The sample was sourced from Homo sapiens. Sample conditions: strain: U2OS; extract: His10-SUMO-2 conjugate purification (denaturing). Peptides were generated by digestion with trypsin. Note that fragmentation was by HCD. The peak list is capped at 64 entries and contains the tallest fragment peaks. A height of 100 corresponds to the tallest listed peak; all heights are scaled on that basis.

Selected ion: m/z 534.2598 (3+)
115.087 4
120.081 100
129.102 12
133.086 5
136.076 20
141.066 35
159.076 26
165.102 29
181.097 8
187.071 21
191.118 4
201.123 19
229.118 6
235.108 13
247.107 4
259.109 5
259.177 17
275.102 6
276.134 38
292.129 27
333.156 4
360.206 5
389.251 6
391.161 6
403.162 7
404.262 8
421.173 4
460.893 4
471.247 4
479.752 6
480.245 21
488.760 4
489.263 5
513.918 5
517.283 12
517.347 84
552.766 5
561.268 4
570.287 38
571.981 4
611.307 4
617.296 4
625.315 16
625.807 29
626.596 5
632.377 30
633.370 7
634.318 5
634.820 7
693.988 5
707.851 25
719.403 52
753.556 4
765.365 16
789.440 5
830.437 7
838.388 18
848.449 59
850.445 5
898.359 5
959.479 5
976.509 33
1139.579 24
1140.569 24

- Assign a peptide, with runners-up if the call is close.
  ADFQYQESN[Deamidated]LRTK
Conf.: near certain, 99%

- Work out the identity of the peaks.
  Imm-F = 120.08 | y(4) = 517.35 | y(7) = 848.45 | y(6) = 719.40 | y(9)++ = 570.29 | internal FQ = 276.13 | y(8) = 976.51 | y(5) = 632.38 | y(10)-NH3++ = 625.81 | internal QY = 292.13 | a(2) = 159.08 | y(11)++ = 707.85 | y(9) = 1139.58 | y(8)-NH3++ = 480.25 | b(2) = 187.07 | Imm-Y = 136.08 | internal N[Deamidated]L-CO = 201.12 | y(4)++ = 259.18 | y(12)++ = 765.37 | y(10)-H2O++ = 625.32 | y(1)-H2O = 129.10 | y(3) = 404.26 | internal YQE-H2O = 403.16 | y(7)-H2O = 830.44 | y(10)++ M+1 = 634.82 | internal N[Deamidated]L = 229.12 | internal DFQ = 391.16 | y(8)-H2O++ = 479.75 | y(6)++ = 360.21 | y(8)-NH3 = 959.48 | y(10)++ = 634.32 | y(8)++ M+1 = 489.26 | y(8)++ = 488.76 | internal YQE = 421.17

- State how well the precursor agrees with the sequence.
  Compared with the calculated m/z (534.2582), the error amounts to +2.9 ppm.

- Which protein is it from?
  Protein FAM76B (FAM76B, Q5HYJ3), residues 282 to 294.

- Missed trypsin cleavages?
  Cleavage was missed after R11, for a total of 1.